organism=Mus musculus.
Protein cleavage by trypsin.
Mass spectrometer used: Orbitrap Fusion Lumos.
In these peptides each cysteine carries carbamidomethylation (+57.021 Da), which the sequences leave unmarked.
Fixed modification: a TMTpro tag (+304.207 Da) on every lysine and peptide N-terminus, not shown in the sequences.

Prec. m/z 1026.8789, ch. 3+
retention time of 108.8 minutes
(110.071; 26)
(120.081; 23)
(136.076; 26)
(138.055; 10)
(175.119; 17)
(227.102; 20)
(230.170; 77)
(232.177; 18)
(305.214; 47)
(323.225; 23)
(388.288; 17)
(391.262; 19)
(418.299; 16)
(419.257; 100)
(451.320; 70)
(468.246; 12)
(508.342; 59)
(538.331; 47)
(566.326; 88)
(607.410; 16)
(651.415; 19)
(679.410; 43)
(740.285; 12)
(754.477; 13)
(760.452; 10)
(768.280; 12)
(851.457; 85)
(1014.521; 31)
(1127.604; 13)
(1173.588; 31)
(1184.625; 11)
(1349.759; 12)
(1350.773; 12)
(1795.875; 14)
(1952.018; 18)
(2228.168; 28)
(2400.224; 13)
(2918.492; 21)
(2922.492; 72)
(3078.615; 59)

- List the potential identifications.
  NFIGDYIGMEERPELQQFVGK
Chance of being right: 0.99
Other candidates: none close

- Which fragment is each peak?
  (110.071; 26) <unassigned>
(120.081; 23) <imm. F>
(136.076; 26) <imm. Y>
(138.055; 10) <unassigned>
(175.119; 17) <unassigned>
(227.102; 20) <internal PE>
(230.170; 77) <unassigned>
(232.177; 18) <unassigned>
(305.214; 47) <intact tag>
(323.225; 23) <unassigned>
(388.288; 17) <unassigned>
(391.262; 19) <a1+>
(418.299; 16) <unassigned>
(419.257; 100) <b1+>
(451.320; 70) <y1+>
(468.246; 12) <internal PELQ>
(508.342; 59) <y2+>
(538.331; 47) <a2+>
(566.326; 88) <b2+>
(607.410; 16) <y3+>
(651.415; 19) <a3+>
(679.410; 43) <b3+>
(740.285; 12) <unassigned>
(754.477; 13) <y4+>
(760.452; 10) <unassigned>
(768.280; 12) <unassigned>
(851.457; 85) <b5+>
(1014.521; 31) <b6+>
(1127.604; 13) <b7+>
(1173.588; 31) <unassigned>
(1184.625; 11) <b8+>
(1349.759; 12) <unassigned>
(1350.773; 12) <unassigned>
(1795.875; 14) <unassigned>
(1952.018; 18) <y14+>
(2228.168; 28) <y16+>
(2400.224; 13) <y18+>
(2918.492; 21) <unassigned>
(2922.492; 72) <unassigned>
(3078.615; 59) <prec+>

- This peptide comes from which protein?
  Unconventional myosin-Ie (Myo1e, E9Q634), residues 740 to 760.

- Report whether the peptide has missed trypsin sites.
  No missed cleavages.

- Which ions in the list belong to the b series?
  b1, b2, b3, b5, b6, b7 and b8.

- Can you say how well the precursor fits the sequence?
  The calculated value is m/z 1026.8787, and the resulting error is +0.2 ppm.